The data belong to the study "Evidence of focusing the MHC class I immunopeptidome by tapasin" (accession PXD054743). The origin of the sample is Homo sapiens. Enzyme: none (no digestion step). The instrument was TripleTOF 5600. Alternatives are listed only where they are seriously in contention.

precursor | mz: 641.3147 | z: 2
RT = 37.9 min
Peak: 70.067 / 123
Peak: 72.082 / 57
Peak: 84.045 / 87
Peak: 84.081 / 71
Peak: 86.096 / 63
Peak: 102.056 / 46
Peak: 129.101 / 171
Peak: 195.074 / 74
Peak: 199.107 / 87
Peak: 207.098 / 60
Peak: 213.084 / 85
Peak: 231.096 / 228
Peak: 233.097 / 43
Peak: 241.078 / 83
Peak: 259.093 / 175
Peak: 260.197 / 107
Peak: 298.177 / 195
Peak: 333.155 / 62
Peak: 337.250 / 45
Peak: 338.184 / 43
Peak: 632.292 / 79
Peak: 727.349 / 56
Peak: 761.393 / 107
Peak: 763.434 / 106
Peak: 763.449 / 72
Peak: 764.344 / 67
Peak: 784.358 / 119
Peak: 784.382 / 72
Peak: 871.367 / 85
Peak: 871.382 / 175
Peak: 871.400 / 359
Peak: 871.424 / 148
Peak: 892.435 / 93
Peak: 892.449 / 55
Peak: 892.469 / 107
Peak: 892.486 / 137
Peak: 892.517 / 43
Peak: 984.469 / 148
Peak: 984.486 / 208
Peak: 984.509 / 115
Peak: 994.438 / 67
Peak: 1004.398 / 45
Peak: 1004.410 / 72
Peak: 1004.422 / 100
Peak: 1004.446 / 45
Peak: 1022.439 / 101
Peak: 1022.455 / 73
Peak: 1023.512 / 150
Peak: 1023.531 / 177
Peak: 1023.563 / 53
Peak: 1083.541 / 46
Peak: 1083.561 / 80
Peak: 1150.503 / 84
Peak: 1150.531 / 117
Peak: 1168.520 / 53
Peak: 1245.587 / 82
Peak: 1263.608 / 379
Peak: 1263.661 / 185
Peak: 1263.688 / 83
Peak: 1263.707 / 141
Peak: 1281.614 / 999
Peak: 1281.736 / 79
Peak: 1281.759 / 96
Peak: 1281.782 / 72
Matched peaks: 84.045 E-H2O immonium; 84.081 K-NH3 immonium; 86.096 L/I immonium; 102.056 a1; 231.096 a2; 259.093 b2; 260.197 y2; 763.449 y6; 892.486 y7; 1004.410 b8-H2O; 1023.531 y8; 1150.531 b9; 1281.614 p
Top hit: EEMEARFEKL
Confidence in the match: 99%
Chemical formula: C55H88N14O19S; Monoisotopic mass: 1280.6071 Da; Precursor error: +6.0 ppm; Explained intensity: 31%; Backbone bonds with an ion: 5 of 9; From protein: Protein lin-7 homolog A (LIN7A, O14910); Species: Homo sapiens; Neutral mass: 1280.615 Da